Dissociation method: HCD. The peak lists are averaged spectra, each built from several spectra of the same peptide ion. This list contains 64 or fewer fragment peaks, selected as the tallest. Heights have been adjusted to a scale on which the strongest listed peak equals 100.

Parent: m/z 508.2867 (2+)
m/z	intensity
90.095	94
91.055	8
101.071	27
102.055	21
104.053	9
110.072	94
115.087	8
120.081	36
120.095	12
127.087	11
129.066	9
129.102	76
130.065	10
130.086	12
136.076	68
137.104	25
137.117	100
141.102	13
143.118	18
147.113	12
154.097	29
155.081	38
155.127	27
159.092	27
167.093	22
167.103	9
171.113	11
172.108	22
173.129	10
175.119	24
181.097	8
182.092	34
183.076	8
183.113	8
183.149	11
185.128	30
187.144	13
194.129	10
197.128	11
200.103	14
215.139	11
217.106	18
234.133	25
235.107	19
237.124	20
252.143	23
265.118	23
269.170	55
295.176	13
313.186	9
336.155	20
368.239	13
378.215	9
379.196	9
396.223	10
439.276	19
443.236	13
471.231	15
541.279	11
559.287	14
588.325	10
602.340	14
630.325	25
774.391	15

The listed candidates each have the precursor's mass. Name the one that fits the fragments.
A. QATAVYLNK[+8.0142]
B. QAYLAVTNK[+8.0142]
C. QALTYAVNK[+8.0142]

Result: C, QALTYAVNK[+8.0142]. How many b and y ions match? 3 for A, 3 for B and 7 for C.

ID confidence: 99%
Peaks accounted for:
y1+	155.127
y2+	269.170
y3+	368.239
y4+	439.276
y5+	602.340
b2+	200.103
b3+	313.186
y1-H2O+	137.117
y2-NH3+	252.143
b2-H2O+	182.092
b2-NH3+	183.076
b3-H2O+	295.176
b4-H2O+	396.223
b5-H2O+	559.287
b6-H2O+	630.325
a1+	101.071
a2+	172.108
int(TYA)	336.155
imm. Y	136.076